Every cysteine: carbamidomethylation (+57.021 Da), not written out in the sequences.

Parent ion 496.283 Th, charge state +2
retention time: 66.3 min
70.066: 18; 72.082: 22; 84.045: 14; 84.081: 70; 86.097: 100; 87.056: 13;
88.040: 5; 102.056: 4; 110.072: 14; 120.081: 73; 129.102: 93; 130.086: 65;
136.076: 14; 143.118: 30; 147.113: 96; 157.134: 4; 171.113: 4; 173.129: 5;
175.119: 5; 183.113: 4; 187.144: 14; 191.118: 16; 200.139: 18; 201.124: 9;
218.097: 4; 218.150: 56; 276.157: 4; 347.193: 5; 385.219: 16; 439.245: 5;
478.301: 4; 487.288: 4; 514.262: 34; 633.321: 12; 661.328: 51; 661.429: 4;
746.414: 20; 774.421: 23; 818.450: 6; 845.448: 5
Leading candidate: RLDEFLAK 0.50 / RIDEFLAK 0.50
The sequence fits with Ile and with Leu.
Measured neutral mass: 990.551 Da
Peak assignments, taking the likeliest candidate: immonium L/I (86.097), y(1) (147.113), y(1)-18 (129.102), immonium F (120.081), immonium K-17 (84.081), y(1)-17 (130.086), y(2) (218.150), b(5) (661.328), b(4) (514.262), b(6) (774.421), a(6) (746.414), y(2)-18 (200.139), b(3) (385.219), immonium E-18 (84.045), y(2)-17 (201.124), b(7) (845.448), immonium D (88.040), immonium E (102.056), y(4) (478.301)

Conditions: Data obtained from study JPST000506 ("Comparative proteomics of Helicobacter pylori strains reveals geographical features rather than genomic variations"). Sample conditions: organism: Helicobacter pylori. Cleaved with trypsin.